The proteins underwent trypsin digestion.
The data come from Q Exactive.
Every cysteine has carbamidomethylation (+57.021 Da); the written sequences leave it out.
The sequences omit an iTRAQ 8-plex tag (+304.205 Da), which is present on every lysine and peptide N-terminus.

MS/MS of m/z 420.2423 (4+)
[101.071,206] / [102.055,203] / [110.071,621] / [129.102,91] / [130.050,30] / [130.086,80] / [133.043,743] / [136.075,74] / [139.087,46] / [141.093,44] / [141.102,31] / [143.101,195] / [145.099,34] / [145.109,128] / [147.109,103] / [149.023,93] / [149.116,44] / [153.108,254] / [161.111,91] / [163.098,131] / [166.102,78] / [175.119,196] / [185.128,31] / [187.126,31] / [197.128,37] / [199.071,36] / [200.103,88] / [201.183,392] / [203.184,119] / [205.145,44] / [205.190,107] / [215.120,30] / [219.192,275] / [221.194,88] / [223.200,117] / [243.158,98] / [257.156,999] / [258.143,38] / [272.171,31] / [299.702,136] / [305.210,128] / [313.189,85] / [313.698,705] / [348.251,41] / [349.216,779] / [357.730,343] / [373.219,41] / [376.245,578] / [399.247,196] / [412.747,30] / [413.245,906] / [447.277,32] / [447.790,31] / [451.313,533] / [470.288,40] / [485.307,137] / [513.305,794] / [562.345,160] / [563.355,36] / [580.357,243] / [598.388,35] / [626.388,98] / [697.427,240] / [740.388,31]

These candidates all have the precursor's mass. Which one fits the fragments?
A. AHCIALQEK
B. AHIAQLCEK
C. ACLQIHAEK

Choose B, AHIAQLCEK. How many b and y ions match? 5 for A, 11 for B and 3 for C.

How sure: high, 99%
Peak annotations:
- 101.071: imm(Q)
- 102.055: imm(E)
- 110.071: imm(H)
- 133.043: imm(C(cam))
- 185.128: internal-IA
- 200.103: internal-AQ
- 257.156: b2^2
- 305.210: tag ion
- 313.698: b3^2
- 348.251: a1
- 349.216: b4^2
- 376.245: b1
- 413.245: b5^2
- 451.313: y1
- 485.307: a2
- 513.305: b2
- 562.345: y2-H2O
- 580.357: y2
- 598.388: a3
- 626.388: b3
- 697.427: b4
- 740.388: y3